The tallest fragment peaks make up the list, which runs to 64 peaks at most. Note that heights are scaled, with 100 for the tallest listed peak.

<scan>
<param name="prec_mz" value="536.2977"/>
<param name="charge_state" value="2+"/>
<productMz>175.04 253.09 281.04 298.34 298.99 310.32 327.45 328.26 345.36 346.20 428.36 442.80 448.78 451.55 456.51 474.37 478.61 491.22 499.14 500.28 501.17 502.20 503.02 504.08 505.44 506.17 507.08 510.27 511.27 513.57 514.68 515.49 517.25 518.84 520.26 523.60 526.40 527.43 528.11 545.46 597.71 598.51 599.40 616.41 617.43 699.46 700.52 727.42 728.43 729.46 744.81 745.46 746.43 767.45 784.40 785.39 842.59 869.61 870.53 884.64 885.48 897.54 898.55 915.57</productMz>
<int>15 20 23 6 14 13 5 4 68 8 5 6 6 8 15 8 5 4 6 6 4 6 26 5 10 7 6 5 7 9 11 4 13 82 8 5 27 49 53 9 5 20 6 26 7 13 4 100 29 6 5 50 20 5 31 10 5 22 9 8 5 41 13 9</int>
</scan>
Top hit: [Carbamidomethyl]-LREAAEGLR, probability 0.90
Modified residues: carbamidomethylation on the N-terminus | Chemical formula: C44H78N16O15 | Share of listed intensity explained: 49% | Residues the ladder does not order: none
Assignments:
175.04,y1
345.36,y3
474.37,y4
545.46,y5
616.41,y6
745.46,y7
451.55,y8 2+
456.51,b3
598.51,b5
727.42,b6
784.40,b7
897.54,b8
310.32,b2-NH3
510.27,b4-NH3
767.45,b7-NH3
428.36,a3
699.46,a6
617.43,y6 13C
728.43,b6 13C
746.43,y7 13C
785.39,b7 13C
898.55,b8 13C

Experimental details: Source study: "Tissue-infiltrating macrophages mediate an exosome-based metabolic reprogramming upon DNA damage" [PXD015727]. Biological source: Mus musculus. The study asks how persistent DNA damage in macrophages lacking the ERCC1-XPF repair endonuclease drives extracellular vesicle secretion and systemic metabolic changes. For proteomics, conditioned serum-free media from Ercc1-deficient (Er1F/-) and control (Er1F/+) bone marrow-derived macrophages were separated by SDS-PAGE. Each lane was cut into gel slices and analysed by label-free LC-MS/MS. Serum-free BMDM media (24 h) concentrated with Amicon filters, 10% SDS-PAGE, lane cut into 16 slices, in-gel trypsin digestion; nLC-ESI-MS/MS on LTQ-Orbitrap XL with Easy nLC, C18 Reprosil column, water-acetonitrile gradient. Sample conditions: run type: fraction series; material: bone marrow-derived macrophage conditioned medium; medium: serum-free medium; time: 24 hours culture; extract: SDS-PAGE gel slices, in-gel trypsin digest. Peptides were produced with trypsin as the protease. Fragments were measured at unit resolution, so match them within 0.5 m/z.